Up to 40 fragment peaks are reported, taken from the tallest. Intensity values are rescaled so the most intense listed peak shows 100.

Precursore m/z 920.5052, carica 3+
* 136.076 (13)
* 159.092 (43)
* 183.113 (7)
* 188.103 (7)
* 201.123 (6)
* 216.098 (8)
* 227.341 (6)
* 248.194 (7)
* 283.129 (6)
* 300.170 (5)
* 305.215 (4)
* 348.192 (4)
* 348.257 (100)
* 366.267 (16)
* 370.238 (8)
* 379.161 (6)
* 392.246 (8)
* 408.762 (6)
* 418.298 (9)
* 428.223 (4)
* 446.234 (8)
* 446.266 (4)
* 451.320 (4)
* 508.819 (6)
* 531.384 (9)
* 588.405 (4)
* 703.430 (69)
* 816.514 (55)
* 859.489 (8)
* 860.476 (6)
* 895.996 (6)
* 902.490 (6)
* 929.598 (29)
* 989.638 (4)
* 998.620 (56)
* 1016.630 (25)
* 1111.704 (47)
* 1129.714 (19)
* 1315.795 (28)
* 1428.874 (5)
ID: (+304.21)-LLGDIISLWLC(+57.02)NSLAYLINTY
Est. probability: 99%
Formula: C123[13C]7H204N26[15N]2O35S | Mass error: -0.1 ppm | Bond coverage: 11 of 20 | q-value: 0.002 | Protein: Mitochondrial carrier 2 (Mtch2, A0A8I6AK45) | Protein positions: 304-324 | Neutral mass: 2758.494 Da | Peptide ends: one end was not made by the enzyme | Order taken from the database: C11-N19, T20-Y21
Marked peaks:
mz,ion
283.129,y2 +TY
418.298,b1 +(+304.21)-L
531.384,b2 +L
588.405,b3 +G
703.430,b4 +D
816.514,b5 +I
929.598,b6 +I
1016.630,b7 +S
1129.714,b8 +L
1315.795,b9 +W
1428.874,b10 +L
379.161,y3-H2O
998.620,b7-H2O
1111.704,b8-H2O
183.113,int IS-H2O
188.103,int NT-CO
201.123,int IS
216.098,int NT
300.170,int LW
348.192,int LAY
136.076,imm(Y)
159.092,imm(W)
305.215,cleaved tag

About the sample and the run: The sample under study is from Rattus norvegicus. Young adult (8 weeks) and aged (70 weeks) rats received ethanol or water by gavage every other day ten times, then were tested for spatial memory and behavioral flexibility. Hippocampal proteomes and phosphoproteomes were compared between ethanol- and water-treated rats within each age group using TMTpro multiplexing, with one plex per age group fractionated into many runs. Recorded for this sample: material: hippocampus; time: aged (70 weeks old at start); tmt mix: ethanol gavage and water gavage rats; fraction: 20. enzyme=trypsin. Spectra from Q Exactive HF.